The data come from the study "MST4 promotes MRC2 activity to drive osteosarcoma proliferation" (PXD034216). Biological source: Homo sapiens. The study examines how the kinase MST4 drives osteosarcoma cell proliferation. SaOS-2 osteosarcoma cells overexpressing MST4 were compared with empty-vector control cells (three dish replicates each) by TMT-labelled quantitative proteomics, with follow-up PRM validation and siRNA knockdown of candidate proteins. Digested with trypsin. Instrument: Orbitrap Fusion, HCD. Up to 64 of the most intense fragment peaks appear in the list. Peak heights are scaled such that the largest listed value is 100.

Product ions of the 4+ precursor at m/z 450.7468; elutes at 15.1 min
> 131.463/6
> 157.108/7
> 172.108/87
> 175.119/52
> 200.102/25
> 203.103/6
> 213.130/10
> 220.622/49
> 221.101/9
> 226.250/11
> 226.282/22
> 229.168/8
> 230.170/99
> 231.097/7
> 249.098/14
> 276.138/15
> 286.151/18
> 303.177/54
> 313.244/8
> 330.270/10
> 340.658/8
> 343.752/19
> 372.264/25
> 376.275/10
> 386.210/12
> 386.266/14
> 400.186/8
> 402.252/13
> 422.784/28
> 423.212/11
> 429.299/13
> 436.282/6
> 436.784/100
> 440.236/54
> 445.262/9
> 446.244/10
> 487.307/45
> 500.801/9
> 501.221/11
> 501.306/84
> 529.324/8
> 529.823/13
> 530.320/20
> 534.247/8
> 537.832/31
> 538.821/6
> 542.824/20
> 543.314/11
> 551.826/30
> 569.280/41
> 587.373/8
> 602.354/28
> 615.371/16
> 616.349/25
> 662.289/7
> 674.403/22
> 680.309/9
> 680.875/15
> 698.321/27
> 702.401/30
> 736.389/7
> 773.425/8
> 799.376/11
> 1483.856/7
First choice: (+229.16)-VK(+229.16)GEETEEHQR (confident, 99%)
Mods: a TMT 6/10/11-plex tag on the N-terminus and a TMT 6/10/11-plex tag on K2 | Chemical formula: C70[13C]8H128N20[15N]2O26 | Calculated monoisotopic mass: 1798.9579 Da | Precursor error: +0.1 ppm | Explained intensity: 58% | Protein: Protein PRR14L (PRR14L, Q5THK1) | Measured neutral mass: 1798.958 Da
Matched peaks: 157.108 is y1-18, 175.119 is y1, 203.103 is int. ET-28, 220.622 is y3^2, 230.170 is tag ion, 231.097 is int. ET, 276.138 is y4-18^2, 286.151 is y2-17, 303.177 is y2, 340.658 is y5-18^2, 343.752 is b2^2, 372.264 is b3^2, 400.186 is y6^2, 423.212 is y3-17, 436.784 is b4^2, 440.236 is y3, 446.244 is precursor-18^4, 501.306 is b5^2, 542.824 is b6-18^2, 543.314 is b6-17^2, 551.826 is b6^2, 569.280 is y4, 616.349 is b7^2, 680.309 is y5-18, 680.875 is b8^2, 698.321 is y5, 799.376 is y6